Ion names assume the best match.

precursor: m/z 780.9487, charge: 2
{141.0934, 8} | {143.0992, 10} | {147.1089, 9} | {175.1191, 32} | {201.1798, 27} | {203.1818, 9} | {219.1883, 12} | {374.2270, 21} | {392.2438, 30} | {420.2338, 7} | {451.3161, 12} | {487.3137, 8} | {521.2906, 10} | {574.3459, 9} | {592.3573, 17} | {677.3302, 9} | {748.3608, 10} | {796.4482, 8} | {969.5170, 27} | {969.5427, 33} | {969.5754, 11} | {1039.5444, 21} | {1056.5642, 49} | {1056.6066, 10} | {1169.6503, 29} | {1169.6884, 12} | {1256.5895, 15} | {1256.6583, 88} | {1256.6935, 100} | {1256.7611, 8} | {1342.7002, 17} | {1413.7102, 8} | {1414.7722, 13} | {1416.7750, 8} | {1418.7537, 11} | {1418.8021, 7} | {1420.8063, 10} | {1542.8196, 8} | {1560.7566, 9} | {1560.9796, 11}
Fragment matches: y1 +R (175.1191), y9 (969.5427), y10 +S (1056.5642), y11 +I (1169.6503), b1 +[+304.2054]-S (392.2438), b3 +IS (592.3573), y10-NH3 (1039.5444), b2-H2O (487.3137), b3-H2O (574.3459)
Rank 1: [+304.2054]-SISPSPSAILER (fairly confident, 90%)
Modifications: an iTRAQ 8-plex tag on the N-terminus
Chemical formula: C61[13C]7H117N18[15N]O22
Theoretical neutral mass: 1559.8826 Da
Error: +0.2 ppm
Intensity explained: 30%
Cleavages seen: 4 of 11
Protein match: Actin interacting protein 3-like C-terminal domain-containing protein (KIAA1217, A0ABI7XN02)
Precursor neutral mass: 1559.883 Da

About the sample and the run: The material is from Felis catus. Conditions of this sample: time: 7 days post-infection. Cleaved with trypsin. The mass spectrometer used for acquisition was TripleTOF 5600.